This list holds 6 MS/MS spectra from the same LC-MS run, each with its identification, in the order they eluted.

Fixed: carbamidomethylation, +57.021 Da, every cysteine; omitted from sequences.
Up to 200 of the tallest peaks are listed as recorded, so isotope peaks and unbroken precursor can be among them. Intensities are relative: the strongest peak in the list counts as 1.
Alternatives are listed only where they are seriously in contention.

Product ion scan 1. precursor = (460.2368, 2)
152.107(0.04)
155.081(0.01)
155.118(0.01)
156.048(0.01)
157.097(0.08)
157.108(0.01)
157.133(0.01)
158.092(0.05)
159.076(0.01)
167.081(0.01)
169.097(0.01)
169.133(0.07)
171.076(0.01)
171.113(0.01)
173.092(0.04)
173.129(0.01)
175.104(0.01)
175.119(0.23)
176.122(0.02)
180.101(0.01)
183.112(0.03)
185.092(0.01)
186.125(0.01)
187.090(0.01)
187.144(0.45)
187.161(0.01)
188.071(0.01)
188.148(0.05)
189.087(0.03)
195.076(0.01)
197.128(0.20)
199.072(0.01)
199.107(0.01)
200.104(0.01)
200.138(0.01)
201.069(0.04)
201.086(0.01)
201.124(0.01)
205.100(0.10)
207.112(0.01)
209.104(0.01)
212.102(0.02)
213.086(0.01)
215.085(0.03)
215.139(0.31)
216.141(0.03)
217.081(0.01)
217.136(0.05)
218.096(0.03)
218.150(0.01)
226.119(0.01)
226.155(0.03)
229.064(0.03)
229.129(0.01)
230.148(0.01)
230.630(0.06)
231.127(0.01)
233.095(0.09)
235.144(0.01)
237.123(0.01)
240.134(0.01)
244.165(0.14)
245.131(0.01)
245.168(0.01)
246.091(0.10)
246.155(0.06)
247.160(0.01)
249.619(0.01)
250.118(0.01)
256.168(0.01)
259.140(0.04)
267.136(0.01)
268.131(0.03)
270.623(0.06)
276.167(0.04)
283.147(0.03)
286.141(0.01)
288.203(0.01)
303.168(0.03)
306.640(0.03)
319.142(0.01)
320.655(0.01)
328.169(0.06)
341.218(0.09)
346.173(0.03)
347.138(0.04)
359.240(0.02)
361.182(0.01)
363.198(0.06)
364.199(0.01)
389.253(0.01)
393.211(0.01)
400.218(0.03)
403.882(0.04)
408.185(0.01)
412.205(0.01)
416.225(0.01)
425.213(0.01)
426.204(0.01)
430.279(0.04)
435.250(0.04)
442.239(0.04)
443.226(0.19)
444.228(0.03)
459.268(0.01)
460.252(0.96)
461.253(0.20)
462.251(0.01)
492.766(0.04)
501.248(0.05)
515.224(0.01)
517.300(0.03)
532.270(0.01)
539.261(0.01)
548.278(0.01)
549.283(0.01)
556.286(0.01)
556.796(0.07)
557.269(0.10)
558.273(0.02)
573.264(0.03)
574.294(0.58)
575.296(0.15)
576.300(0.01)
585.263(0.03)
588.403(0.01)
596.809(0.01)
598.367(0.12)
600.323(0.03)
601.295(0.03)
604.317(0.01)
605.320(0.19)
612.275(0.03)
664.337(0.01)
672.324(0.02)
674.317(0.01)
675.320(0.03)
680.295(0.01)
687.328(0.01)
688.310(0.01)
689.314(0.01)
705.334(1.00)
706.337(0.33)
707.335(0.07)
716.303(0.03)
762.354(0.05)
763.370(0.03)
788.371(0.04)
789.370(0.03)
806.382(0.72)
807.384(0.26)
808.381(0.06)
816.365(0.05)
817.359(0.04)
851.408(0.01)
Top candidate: ITMNPSTR
Certainty: almost certain, 99%
Modifications: none
Mass error: -0.3 ppm
Cleavages seen: 7 of 7
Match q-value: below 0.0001
Assignments: 157.10 is internal PS-CO, 157.11 is y_1-H2O+, 158.09 is y_1-NH3+, 167.08 is internal PS-H2O, 171.08 is internal ST-H2O, 175.12 is y_1+, 176.12 is y_1+ isotope, 185.09 is internal PS, 187.14 is a_2+, 188.15 is a_2+ isotope, 189.09 is internal ST, 197.13 is b_2-H2O+, 205.10 is internal TM-CO, 212.10 is internal NP, 215.09 is internal TM-H2O, 215.14 is b_2+, 216.14 is b_2+ isotope, 218.10 is internal MN-CO, 230.63 is y_4++, 233.10 is internal TM, 246.09 is internal MN, 259.14 is y_2-NH3+, 268.13 is internal PST-H2O, 276.17 is y_2+, 286.14 is internal PST, 328.17 is b_3-H2O+, 347.14 is internal TMN, 363.20 is y_3+, 364.20 is y_3+ isotope, 442.24 is y_4-H2O+, 443.23 is y_4-NH3+, 444.23 is y_4-NH3+ isotope, 539.26 is b_5-H2O+, 556.29 is y_5-H2O+, 574.29 is y_5+, 575.30 is y_5+ isotope, 576.30 is y_5+ 2nd isotope, 687.33 is y_6-H2O+, 688.31 is y_6-NH3+, 705.33 is y_6+, 706.34 is y_6+ isotope, 707.34 is y_6+ 2nd isotope, 788.37 is y_7-H2O+, 789.37 is y_7-H2O+ isotope, 806.38 is y_7+, 807.38 is y_7+ isotope, 808.38 is y_7+ 2nd isotope

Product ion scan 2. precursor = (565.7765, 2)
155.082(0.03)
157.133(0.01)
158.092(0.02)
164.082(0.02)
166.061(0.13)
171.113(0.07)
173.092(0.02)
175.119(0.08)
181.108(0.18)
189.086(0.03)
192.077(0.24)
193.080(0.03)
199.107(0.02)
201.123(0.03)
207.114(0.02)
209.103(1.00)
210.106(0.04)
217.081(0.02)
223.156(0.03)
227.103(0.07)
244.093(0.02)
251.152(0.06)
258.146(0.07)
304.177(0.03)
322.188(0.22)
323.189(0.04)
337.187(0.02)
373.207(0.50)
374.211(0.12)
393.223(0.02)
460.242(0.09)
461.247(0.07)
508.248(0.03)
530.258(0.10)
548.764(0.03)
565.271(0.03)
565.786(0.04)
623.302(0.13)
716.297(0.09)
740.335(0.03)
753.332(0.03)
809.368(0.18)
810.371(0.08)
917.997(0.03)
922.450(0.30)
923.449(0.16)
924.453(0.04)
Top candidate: AHLADYSPEK
Certainty: almost certain, 99%
Modifications: none
Mass error: -1.7 ppm
Cleavages seen: 7 of 9
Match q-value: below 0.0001
Assignments: 181.11 is a_2+, 199.11 is internal PE-CO, 209.10 is b_2+, 210.11 is b_2+ isotope, 223.16 is internal HL-CO, 227.10 is internal PE, 251.15 is internal HL, 258.15 is y_2-H2O+, 304.18 is b_3-H2O+, 322.19 is b_3+, 323.19 is b_3+ isotope, 373.21 is y_3+, 374.21 is y_3+ isotope, 393.22 is b_4+, 460.24 is y_4+, 508.25 is b_5+, 530.26 is y_9++, 623.30 is y_5+, 740.34 is b_7-H2O+, 809.37 is y_7+, 810.37 is y_7+ isotope, 922.45 is y_8+, 923.45 is y_8+ isotope, 924.45 is y_8+ 2nd isotope

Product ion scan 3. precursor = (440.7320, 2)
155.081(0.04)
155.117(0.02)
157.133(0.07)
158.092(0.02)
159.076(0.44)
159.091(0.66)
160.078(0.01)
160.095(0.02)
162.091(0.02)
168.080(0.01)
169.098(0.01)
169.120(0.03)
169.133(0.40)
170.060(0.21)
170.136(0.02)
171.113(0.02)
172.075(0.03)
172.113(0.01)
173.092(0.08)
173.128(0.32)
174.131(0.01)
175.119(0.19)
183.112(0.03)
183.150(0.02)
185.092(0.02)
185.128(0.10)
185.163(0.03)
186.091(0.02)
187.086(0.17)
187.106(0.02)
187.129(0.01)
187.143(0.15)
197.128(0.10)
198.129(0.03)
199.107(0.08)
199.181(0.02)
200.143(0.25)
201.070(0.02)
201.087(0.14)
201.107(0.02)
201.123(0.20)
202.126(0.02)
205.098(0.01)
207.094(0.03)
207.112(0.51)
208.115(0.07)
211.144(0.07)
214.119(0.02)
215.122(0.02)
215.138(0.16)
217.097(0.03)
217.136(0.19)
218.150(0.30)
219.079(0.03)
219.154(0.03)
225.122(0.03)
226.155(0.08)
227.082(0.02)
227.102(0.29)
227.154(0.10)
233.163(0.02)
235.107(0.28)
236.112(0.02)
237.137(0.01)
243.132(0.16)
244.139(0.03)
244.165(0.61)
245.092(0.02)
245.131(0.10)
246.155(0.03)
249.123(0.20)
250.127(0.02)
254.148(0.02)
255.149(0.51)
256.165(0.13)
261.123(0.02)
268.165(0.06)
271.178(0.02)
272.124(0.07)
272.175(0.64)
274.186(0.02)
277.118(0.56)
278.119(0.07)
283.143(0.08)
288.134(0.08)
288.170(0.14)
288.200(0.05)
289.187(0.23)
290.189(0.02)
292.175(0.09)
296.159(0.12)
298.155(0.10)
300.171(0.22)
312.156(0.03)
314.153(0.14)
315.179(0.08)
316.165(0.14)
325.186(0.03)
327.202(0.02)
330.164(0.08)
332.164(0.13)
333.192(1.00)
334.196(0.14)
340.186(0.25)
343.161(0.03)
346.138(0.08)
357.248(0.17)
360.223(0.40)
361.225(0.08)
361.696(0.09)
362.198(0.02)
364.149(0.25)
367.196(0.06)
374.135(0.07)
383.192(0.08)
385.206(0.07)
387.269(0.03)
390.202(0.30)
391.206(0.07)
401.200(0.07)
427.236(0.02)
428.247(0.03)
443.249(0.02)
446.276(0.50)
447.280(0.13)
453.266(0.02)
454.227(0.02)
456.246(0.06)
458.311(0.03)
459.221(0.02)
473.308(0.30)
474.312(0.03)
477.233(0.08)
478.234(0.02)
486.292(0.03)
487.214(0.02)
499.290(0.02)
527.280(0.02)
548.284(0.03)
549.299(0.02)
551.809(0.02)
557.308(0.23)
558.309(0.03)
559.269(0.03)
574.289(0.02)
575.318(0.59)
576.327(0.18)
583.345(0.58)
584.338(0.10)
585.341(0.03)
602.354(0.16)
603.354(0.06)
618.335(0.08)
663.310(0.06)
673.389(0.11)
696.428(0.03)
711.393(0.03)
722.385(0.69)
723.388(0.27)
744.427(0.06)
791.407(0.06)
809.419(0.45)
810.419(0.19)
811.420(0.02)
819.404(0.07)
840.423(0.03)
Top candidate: ASFELWK
Certainty: almost certain, 99%
Modifications: none
Mass error: +0.4 ppm
Cleavages seen: 5 of 6
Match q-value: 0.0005
Assignments: 159.08 is b_2+, 159.09 is immonium W, 160.08 is b_2+ isotope, 160.10 is immonium W isotope, 288.13 is b_3-H2O+, 315.18 is y_2-H2O+, 316.17 is y_2-NH3+, 333.19 is y_2+, 334.20 is y_2+ isotope, 346.14 is internal SFE-H2O, 361.70 is y_5++, 362.20 is y_5++ isotope, 364.15 is internal SFE, 390.20 is internal FEL, 391.21 is internal FEL isotope, 446.28 is y_3+, 447.28 is y_3+ isotope, 477.23 is internal SFEL, 478.23 is internal SFEL isotope, 557.31 is y_4-H2O+, 558.31 is y_4-H2O+ isotope, 575.32 is y_4+, 722.39 is y_5+, 723.39 is y_5+ isotope, 791.41 is y_6-H2O+, 809.42 is y_6+, 810.42 is y_6+ isotope, 811.42 is y_6+ 2nd isotope
Probably co-isolated: LMSLEAAELAAAK, charge 3, m/z 439.91; its peaks: 218.15 is y_2+, 245.13 is b_2+, 289.19 is y_3+, 332.16 is b_3+, 360.22 is y_4+, 473.31 is y_5+, 574.29 is b_5+, 602.35 is y_6+, 673.39 is y_7+, 744.43 is y_8+

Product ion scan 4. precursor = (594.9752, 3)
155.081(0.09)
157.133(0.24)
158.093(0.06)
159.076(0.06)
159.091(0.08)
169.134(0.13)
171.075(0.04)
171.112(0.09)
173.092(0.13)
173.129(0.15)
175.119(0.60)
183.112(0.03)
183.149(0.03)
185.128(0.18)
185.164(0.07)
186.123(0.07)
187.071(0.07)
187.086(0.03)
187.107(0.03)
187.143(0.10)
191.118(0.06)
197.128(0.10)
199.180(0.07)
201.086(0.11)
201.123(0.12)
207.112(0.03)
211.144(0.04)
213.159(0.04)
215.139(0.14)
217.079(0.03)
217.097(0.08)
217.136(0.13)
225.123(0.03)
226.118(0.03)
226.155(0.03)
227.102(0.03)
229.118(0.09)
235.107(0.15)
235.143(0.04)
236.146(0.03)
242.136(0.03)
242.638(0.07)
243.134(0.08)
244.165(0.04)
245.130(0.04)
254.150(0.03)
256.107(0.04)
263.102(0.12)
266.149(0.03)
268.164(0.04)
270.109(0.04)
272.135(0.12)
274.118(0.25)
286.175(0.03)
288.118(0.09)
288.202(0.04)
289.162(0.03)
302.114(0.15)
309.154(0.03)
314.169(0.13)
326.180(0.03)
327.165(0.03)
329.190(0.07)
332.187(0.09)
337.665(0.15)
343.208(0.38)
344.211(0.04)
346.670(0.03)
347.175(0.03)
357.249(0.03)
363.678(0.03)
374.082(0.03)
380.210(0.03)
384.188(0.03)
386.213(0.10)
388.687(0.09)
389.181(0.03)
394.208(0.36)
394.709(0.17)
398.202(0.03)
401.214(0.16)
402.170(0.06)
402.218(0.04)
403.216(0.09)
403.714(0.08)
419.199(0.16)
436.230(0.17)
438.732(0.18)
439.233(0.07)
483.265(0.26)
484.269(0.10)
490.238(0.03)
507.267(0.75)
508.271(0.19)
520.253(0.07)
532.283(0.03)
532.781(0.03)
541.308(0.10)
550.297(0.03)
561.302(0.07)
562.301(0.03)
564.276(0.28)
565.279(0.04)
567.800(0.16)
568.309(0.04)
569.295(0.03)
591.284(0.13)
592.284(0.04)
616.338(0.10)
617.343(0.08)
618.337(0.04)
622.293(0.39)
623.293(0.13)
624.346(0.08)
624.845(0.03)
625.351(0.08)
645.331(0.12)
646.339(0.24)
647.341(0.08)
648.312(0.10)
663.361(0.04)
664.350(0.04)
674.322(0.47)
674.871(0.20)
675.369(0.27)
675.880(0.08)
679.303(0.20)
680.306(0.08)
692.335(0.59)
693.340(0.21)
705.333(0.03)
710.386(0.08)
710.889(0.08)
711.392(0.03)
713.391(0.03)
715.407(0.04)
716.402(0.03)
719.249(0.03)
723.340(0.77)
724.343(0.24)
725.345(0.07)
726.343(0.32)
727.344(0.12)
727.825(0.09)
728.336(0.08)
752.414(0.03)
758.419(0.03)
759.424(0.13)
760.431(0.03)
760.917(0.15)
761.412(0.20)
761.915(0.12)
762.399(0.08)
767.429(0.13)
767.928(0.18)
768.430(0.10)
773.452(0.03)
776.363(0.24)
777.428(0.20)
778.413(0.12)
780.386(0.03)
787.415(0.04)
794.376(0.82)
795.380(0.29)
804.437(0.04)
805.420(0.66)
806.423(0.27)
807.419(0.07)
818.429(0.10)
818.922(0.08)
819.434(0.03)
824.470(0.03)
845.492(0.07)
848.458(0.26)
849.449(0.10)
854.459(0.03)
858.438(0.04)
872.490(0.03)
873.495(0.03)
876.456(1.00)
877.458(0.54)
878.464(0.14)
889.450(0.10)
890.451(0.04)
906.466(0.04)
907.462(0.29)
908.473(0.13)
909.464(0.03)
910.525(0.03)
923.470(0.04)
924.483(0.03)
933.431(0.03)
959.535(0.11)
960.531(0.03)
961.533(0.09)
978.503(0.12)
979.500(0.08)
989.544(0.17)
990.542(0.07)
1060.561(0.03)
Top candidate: RFDTATLALATDAFNR
Certainty: almost certain, 99%
Modifications: none
Mass error: -1.3 ppm
Cleavages seen: 13 of 15
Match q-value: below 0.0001
Assignments: 155.08 is internal TA-H2O, 157.13 is internal LA-CO, 158.09 is y_1-NH3+, 159.08 is internal DA-CO, 173.09 is internal TA, 175.12 is y_1+, 185.13 is internal LA, 187.07 is internal DA, 187.14 is internal TL-CO, 197.13 is internal TL-H2O, 215.14 is internal TL, 217.08 is internal DT, 235.11 is internal FD-CO, 263.10 is internal FD, 268.16 is internal ATL-H2O, 270.11 is internal DTA-H2O, 272.14 is y_2-NH3+, 286.18 is internal ATL, 288.12 is internal DTA, 289.16 is y_2+, 337.67 is b_6-H2O++, 346.67 is b_6++, 388.69 is y_7-H2O++, 389.18 is y_7-NH3++, 394.21 is b_7-H2O++, 394.71 is b_7-H2O++ isotope, 403.22 is b_7++, 403.71 is b_7++ isotope, 419.20 is b_3+, 436.23 is y_3+, 438.73 is b_8++, 439.23 is b_8++ isotope, 490.24 is y_4-NH3+, 507.27 is y_4+, 508.27 is y_4+ isotope, 520.25 is b_4+, 591.28 is b_5+, 592.28 is b_5+ isotope, 622.29 is y_5+, 623.29 is y_5+ isotope, 674.32 is b_6-H2O+, 692.34 is b_6+, 693.34 is b_6+ isotope, 705.33 is y_6-H2O+, 723.34 is y_6+, 724.34 is y_6+ isotope, 725.35 is y_6+ 2nd isotope, 776.36 is y_7-H2O+, 777.43 is a_7+, 787.42 is b_7-H2O+, 794.38 is y_7+, 795.38 is y_7+ isotope, 805.42 is b_7+, 806.42 is b_7+ isotope, 848.46 is a_8+, 858.44 is b_8-H2O+, 876.46 is b_8+, 877.46 is b_8+ isotope, 878.46 is b_8+ 2nd isotope, 889.45 is y_8-H2O+, 890.45 is y_8-H2O+ isotope, 907.46 is y_8+, 978.50 is y_9+, 979.50 is y_9+ isotope, 989.54 is b_9+, 990.54 is b_9+ isotope

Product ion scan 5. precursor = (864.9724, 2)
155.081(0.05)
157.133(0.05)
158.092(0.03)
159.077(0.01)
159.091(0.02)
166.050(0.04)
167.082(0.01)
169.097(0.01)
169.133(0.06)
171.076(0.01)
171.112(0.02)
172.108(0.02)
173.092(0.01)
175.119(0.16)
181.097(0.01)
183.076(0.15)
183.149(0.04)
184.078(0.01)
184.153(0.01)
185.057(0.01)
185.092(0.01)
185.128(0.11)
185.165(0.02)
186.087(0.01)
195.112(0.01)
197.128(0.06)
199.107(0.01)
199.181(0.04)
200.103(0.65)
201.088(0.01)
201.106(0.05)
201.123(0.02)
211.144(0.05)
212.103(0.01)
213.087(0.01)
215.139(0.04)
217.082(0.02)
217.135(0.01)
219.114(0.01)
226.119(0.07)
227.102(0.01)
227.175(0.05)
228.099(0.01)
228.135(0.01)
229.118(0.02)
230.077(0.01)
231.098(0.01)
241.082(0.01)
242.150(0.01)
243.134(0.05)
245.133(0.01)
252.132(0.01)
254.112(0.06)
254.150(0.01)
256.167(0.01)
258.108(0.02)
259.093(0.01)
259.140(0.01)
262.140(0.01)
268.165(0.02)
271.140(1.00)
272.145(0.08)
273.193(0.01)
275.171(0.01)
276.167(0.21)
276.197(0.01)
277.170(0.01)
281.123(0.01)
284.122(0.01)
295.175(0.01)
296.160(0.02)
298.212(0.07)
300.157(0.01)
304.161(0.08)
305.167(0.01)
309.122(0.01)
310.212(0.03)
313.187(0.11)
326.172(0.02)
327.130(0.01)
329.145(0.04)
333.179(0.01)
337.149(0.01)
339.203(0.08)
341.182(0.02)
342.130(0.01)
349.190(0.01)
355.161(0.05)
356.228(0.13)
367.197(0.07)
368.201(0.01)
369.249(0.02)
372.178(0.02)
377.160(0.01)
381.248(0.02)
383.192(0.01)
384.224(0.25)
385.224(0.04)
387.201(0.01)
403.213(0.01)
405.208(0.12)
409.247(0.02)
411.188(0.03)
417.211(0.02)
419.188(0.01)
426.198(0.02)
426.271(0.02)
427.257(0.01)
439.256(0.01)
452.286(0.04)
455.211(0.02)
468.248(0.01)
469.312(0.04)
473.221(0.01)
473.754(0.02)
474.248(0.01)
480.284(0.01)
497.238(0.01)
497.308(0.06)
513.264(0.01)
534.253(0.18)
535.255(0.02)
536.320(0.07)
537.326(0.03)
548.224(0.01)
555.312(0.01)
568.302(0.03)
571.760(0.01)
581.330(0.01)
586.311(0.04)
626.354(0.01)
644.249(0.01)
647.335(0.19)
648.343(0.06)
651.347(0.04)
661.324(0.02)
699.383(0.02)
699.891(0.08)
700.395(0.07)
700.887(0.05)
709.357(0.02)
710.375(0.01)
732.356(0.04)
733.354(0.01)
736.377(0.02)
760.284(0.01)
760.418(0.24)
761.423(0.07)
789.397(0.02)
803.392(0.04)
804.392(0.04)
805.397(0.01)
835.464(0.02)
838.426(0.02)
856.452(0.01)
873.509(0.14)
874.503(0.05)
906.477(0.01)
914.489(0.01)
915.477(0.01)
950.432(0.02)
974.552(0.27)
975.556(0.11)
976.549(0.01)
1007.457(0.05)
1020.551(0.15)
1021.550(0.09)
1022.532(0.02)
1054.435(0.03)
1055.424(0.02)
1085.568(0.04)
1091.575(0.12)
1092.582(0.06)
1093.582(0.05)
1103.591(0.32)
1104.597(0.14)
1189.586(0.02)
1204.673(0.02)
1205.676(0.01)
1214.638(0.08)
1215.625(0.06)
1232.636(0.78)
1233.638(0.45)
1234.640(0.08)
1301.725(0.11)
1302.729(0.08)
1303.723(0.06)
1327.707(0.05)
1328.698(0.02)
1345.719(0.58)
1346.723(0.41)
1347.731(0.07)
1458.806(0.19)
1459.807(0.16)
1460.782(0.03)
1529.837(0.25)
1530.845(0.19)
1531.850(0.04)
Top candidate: AQALIEETLLLEETR
Certainty: almost certain, 99%
Modifications: none
Mass error: -0.2 ppm
Cleavages seen: 13 of 14
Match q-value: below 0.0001
Assignments: 157.13 is internal AL-CO, 158.09 is y_1-NH3+, 172.11 is a_2+, 175.12 is y_1+, 183.08 is b_2-NH3+, 184.08 is b_2-NH3+ isotope, 185.13 is internal AL, 197.13 is internal TL-H2O, 199.18 is internal LI-CO, 200.10 is b_2+, 201.11 is b_2+ isotope, 213.09 is internal ET-H2O, 215.14 is internal TL, 227.18 is internal LI, 231.10 is internal ET, 241.08 is internal EE-H2O, 243.13 is internal IE, 254.11 is b_3-NH3+, 259.09 is internal EE, 259.14 is y_2-NH3+, 271.14 is b_3+, 272.15 is b_3+ isotope, 276.17 is y_2+, 277.17 is y_2+ isotope, 298.21 is internal ALI, 313.19 is internal QAL, 356.23 is a_4+, 367.20 is b_4-NH3+, 368.20 is b_4-NH3+ isotope, 372.18 is internal IEE, 384.22 is b_4+, 385.22 is b_4+ isotope, 387.20 is y_3-H2O+, 405.21 is y_3+, 426.27 is internal QALI, 427.26 is internal ALIE, 469.31 is a_5+, 473.22 is internal IEET, 480.28 is b_5-NH3+, 497.31 is b_5+, 534.25 is y_4+, 535.26 is y_4+ isotope, 626.35 is b_6+, 647.34 is y_5+, 648.34 is y_5+ isotope, 760.42 is y_6+, 761.42 is y_6+ isotope, 838.43 is b_8-H2O+, 873.51 is y_7+, 974.55 is y_8+, 975.56 is y_8+ isotope, 1103.59 is y_9+, 1104.60 is y_9+ isotope, 1232.64 is y_10+, 1233.64 is y_10+ isotope, 1234.64 is y_10+ 2nd isotope, 1327.71 is y_11-H2O+, 1345.72 is y_11+, 1346.72 is y_11+ isotope, 1347.73 is y_11+ 2nd isotope, 1458.81 is y_12+, 1459.81 is y_12+ isotope, 1529.84 is y_13+, 1530.85 is y_13+ isotope, 1531.85 is y_13+ 2nd isotope

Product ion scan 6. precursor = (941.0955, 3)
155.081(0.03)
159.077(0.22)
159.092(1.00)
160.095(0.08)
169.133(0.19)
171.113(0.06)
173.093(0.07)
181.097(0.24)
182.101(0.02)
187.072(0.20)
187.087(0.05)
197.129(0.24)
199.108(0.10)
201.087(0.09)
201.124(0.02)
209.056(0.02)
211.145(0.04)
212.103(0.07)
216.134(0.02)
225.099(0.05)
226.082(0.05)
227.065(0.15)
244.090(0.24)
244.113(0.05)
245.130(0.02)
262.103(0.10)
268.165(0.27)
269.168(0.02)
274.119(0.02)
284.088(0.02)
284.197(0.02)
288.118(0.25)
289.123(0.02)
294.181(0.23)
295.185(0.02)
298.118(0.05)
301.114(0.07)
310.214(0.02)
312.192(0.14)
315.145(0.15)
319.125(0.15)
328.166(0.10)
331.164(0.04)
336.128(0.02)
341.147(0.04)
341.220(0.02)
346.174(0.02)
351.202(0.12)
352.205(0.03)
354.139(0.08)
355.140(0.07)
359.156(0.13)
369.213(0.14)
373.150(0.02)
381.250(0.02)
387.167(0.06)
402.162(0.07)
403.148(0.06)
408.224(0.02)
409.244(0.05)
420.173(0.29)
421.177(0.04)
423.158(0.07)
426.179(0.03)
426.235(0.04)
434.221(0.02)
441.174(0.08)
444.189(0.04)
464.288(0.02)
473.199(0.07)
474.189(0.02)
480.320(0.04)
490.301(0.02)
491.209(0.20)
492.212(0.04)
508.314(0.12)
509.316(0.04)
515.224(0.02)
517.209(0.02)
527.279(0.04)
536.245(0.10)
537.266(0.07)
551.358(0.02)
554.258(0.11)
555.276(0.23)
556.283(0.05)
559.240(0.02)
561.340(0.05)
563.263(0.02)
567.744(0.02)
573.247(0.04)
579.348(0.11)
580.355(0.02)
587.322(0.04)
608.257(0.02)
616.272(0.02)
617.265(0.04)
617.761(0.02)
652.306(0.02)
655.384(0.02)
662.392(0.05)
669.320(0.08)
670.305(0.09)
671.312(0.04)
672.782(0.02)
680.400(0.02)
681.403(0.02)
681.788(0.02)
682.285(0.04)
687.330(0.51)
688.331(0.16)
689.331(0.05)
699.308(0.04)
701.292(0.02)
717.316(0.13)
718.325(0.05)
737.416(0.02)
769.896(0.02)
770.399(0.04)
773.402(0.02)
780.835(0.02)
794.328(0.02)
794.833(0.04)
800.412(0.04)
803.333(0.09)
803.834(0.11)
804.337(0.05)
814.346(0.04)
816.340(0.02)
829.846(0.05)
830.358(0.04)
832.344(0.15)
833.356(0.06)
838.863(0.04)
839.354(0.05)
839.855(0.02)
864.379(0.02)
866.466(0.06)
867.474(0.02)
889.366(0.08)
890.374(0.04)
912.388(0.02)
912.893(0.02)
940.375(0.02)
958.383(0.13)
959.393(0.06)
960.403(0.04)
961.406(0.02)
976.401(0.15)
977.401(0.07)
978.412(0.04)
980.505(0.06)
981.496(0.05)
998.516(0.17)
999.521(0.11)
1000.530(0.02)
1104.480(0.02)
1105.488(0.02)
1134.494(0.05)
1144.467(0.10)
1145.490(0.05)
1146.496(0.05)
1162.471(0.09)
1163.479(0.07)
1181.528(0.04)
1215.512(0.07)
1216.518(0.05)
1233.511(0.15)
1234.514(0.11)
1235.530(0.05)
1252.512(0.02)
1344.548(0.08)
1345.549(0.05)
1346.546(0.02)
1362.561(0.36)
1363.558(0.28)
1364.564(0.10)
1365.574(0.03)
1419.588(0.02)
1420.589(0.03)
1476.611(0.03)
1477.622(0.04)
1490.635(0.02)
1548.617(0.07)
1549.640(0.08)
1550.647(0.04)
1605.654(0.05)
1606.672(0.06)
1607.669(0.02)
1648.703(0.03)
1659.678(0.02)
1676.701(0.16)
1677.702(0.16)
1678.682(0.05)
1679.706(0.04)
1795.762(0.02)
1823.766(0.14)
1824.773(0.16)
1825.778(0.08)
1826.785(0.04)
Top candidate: TDHSLYDGSWAEWGAFPTLPVATGEN
Certainty: almost certain, 99%
Modifications: none
Mass error: -0.7 ppm
Cleavages seen: 20 of 25
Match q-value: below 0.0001
Assignments: 155.08 is internal AT-H2O, 159.08 is internal TG, 159.09 is immonium W, 160.10 is immonium W isotope, 169.13 is internal PV-CO, 171.11 is internal VA, 173.09 is internal AT, 181.10 is internal PT-H2O, 182.10 is internal PT-H2O isotope, 187.07 is internal GE, 197.13 is internal PV, 199.11 is internal PT, 201.09 is internal AE, 201.12 is internal SL, 211.15 is internal LP, 225.10 is internal HS, 244.09 is y_2-H2O+, 245.13 is internal FP, 262.10 is y_2+, 268.17 is internal PVA, 269.17 is internal PVA isotope, 274.12 is internal SW, 288.12 is internal TGE, 289.12 is internal TGE isotope, 294.18 is internal PTL-H2O, 295.19 is internal PTL-H2O isotope, 301.11 is y_3-H2O+, 310.21 is internal LPV, 312.19 is internal PTL, 315.15 is internal WGA, 319.13 is y_3+, 328.17 is internal FPT-H2O, 336.13 is b_3-H2O+, 346.17 is internal FPT, 354.14 is b_3+, 355.14 is internal EWG-H2O, 359.16 is internal ATGE, 369.21 is internal PVAT, 373.15 is internal EWG, 381.25 is internal LPVA, 387.17 is internal WAE, 402.16 is y_4-H2O+, 403.15 is y_4-NH3+, 409.24 is internal PTLP, 420.17 is y_4+, 421.18 is y_4+ isotope, 423.16 is b_4-H2O+, 426.24 is internal PVATG, 441.17 is b_4+, 444.19 is internal AEWG, 473.20 is y_5-H2O+, 474.19 is y_5-NH3+, 491.21 is y_5+, 492.21 is y_5+ isotope, 508.31 is internal PTLPV, 509.32 is internal PTLPV isotope, 536.25 is b_5-H2O+, 554.26 is b_5+, 555.28 is internal PVATGE, 556.28 is internal PVATGE isotope, 573.25 is y_6-NH3+, 579.35 is internal PTLPVA, 580.36 is internal PTLPVA isotope, 608.26 is b_11-H2O++, 617.27 is b_11++, 617.76 is b_11++ isotope, 669.32 is y_7-H2O+, 670.31 is y_7-NH3+, 671.31 is y_7-NH3+ isotope, 672.78 is b_12-H2O++, 681.79 is b_12++, 687.33 is y_7+, 688.33 is y_7+ isotope, 689.33 is y_7+ 2nd isotope, 699.31 is b_6-H2O+, 717.32 is b_6+, 718.33 is b_6+ isotope, 794.33 is b_14-H2O++, 794.83 is b_14-H2O++ isotope, 800.41 is y_8+, 803.33 is b_14++, 803.83 is b_14++ isotope, 804.34 is b_14++ 2nd isotope, 814.35 is b_7-H2O+, 829.85 is b_15-H2O++, 832.34 is b_7+, 838.86 is b_15++, 889.37 is b_8+, 890.37 is b_8+ isotope, 912.39 is b_16++, 912.89 is b_16++ isotope, 958.38 is b_9-H2O+, 959.39 is b_9-H2O+ isotope, 960.40 is b_9-H2O+ 2nd isotope, 961.41 is b_9-H2O+ 3rd isotope, 976.40 is b_9+, 977.40 is b_9+ isotope, 978.41 is b_9+ 2nd isotope, 980.51 is y_10-H2O+, 981.50 is y_10-NH3+, 998.52 is y_10+, 999.52 is y_10+ isotope, 1000.53 is y_10+ 2nd isotope, 1144.47 is b_10-H2O+, 1162.47 is b_10+, 1163.48 is b_10+ isotope, 1215.51 is b_11-H2O+, 1216.52 is b_11-H2O+ isotope, 1233.51 is b_11+, 1234.51 is b_11+ isotope, 1344.55 is b_12-H2O+, 1345.55 is b_12-H2O+ isotope, 1346.55 is b_12-H2O+ 2nd isotope, 1362.56 is b_12+, 1363.56 is b_12+ isotope, 1364.56 is b_12+ 2nd isotope, 1365.57 is b_12+ 3rd isotope, 1548.62 is b_13+, 1605.65 is b_14+, 1648.70 is a_15+, 1676.70 is b_15+, 1677.70 is b_15+ isotope, 1795.76 is a_16+, 1823.77 is b_16+, 1824.77 is b_16+ isotope, 1825.78 is b_16+ 2nd isotope, 1826.79 is b_16+ 3rd isotope

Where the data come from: Species listed for the study: Alteromonas macleodii and Ruegeria pomeroyi DSS-3. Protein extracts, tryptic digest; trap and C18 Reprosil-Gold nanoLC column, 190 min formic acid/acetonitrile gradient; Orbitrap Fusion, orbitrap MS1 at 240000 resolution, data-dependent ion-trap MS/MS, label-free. Recorded for this sample: strain: DSS-3; material: cells; medium: acetate. Digested with trypsin. Acquisition was done on Orbitrap Fusion.